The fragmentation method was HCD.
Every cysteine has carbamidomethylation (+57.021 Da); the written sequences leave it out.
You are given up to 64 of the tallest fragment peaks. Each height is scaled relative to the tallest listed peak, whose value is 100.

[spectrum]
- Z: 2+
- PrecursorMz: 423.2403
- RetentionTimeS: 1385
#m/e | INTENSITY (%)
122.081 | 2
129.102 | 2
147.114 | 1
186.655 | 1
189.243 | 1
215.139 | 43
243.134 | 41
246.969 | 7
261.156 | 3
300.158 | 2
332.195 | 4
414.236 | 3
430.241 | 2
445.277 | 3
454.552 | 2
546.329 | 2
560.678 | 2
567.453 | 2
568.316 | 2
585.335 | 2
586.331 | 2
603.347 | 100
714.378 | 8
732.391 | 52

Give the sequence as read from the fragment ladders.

In neutral form, the 2+ precursor at m/z 423.2403 has a mass of 844.466 Da.

y ions, from the C-terminus, starting at water plus a proton (19.018):
y1 147.114: +128.096 = K
y2 261.156: +114.042 = N
y3 332.195: +71.039 = A
y4 445.277: +113.082 = L/I
y5 546.329: +101.052 = T
y6 603.347: +57.018 = G
y7 732.391: +129.044 = E
MH+ - last y ion: 113.08 = L/I

Stepping through the b ions from the N-terminus, beginning from a proton (1.007):
b2 243.134: +242.127 = a mass that would fit E + L/I, or K + N
b3 300.158: +57.024 = G
b(n) 585.335: +285.177 = a gap, not read here
From the last b ion up to MH+ less water: 242.13 = a mass that would fit E + L/I, or K + N

The peptide matched here is IEGTLANK; its mass is calculated as 844.465 Da. Note that the steps do not separate L from I.

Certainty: high
Identified fragments: 603.347: y6 | 732.391: y7 | 215.139: a2 | 243.134: b2 | 714.378: y7-H2O | 332.195: y3 | 261.156: y2 | 414.236: prec-H2O^2 | 445.277: y4 | 300.158: b3 | 586.331: y6-NH3 | 585.335: b6 | 129.102: y1-H2O | 546.329: y5 | 147.114: y1